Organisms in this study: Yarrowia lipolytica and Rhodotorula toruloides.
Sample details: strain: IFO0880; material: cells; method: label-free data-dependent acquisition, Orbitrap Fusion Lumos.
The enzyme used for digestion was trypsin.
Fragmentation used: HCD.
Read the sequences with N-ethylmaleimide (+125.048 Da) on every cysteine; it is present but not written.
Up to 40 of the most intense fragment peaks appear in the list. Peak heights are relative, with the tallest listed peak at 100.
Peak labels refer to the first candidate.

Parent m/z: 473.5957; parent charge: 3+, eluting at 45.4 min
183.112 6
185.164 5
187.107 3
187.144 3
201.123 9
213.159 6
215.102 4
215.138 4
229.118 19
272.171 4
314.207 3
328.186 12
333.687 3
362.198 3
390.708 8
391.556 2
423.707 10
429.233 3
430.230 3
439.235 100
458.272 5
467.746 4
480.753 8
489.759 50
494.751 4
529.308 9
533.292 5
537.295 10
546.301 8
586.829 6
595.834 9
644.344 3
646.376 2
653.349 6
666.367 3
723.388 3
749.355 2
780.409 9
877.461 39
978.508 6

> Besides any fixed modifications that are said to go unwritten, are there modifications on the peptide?
None.

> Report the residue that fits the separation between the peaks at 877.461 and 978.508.
Gap of 101.047 observed, consistent with residue mass 101.048 for threonine (T).

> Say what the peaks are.
272.171: y2
458.272: y4
529.308: y5
666.367: y6
333.687: y6++
723.388: y7
362.198: y7++
780.409: y8
390.708: y8++
877.461: y9
439.235: y9++
978.508: y10
489.759: y10++
546.301: y11++
595.834: y12++
653.349: y13++
229.118: b2
328.186: b3
430.230: y9-H2O++
480.753: y10-H2O++
537.295: y11-H2O++
586.829: y12-H2O++
644.344: y13-H2O++
201.123: a2
185.164: internal VL-CO
187.107: internal SV
187.144: internal LT-CO
213.159: internal VL
215.102: internal DV
215.138: internal LT
314.207: internal VLT
429.233: internal DVLT

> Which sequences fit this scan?
#1 LDVLTPGGHASVPR (prob. 99%)